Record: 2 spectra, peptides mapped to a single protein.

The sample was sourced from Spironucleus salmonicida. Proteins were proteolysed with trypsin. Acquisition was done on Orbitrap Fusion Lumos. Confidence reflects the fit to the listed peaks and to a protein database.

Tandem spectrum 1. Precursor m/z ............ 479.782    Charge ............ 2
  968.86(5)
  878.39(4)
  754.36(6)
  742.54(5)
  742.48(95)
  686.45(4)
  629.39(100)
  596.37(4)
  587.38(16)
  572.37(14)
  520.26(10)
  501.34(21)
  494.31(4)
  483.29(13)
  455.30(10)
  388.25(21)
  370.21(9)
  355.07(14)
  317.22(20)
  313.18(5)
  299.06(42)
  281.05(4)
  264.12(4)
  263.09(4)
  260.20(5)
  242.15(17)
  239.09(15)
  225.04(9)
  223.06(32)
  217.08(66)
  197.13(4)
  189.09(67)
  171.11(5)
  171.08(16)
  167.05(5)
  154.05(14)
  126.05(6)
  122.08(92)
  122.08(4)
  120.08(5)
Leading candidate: SELGALAGLK (firm, 99%)
Fragment assignments: 171.11 = internal-LG; 189.09 = a_2; 217.08 = b_2; 242.15 = internal-LGA; 260.20 = y_2; 313.18 = internal-GALA; 317.22 = y_3; 388.25 = y_4; 501.34 = y_5; 572.37 = y_6; 629.39 = y_7; 742.48 = y_8
Probably mixed in: RHPEYAVSVLLR/3 at m/z 480.61, with 520.26 = b_4; 587.38 = y_5; 686.45 = y_6; 754.36 = b_6

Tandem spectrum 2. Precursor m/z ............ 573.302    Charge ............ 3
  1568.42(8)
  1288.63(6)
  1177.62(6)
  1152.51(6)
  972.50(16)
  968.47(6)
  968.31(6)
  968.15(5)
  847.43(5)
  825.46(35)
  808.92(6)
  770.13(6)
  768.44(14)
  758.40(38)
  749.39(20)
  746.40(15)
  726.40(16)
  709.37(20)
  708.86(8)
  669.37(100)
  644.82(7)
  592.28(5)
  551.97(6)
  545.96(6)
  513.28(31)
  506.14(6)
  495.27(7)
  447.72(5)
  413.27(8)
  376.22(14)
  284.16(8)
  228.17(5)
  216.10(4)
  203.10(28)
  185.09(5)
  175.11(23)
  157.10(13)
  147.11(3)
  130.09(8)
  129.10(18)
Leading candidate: TTVKTSQM[Oxidation]GVGVHTQK (firm, 99%)
Fragment assignments: 129.10 = y_1-H2O; 130.09 = y_1-NH3; 147.11 = y_1; 157.10 = internal-GV; 175.11 = a_2; 185.09 = b_2-H2O; 203.10 = b_2; 216.10 = internal-SQ; 228.17 = internal-VK; 284.16 = b_3-H2O; 376.22 = y_3; 495.27 = y_4-H2O; 513.28 = y_4; 551.97 = precursor-CH4SO 3+; 644.82 = y_12 2+; 669.37 = y_6; 708.86 = y_13 2+; 726.40 = y_14-CH4SO 2+; 746.40 = b_7; 749.39 = y_14-H2O 2+; 758.40 = y_14 2+; 768.44 = y_7; 808.92 = y_15 2+; 825.46 = y_8; 972.50 = y_9; 1288.63 = y_12

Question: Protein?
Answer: 60S ribosomal protein L7a (SS50377_15689, V6LKX0).

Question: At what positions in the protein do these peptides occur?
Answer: TTVKTSQMGVGVHTQK (16-31), SELGALAGLK (164-173).

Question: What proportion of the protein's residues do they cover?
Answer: Coverage: 26 of 230 residues, 11%.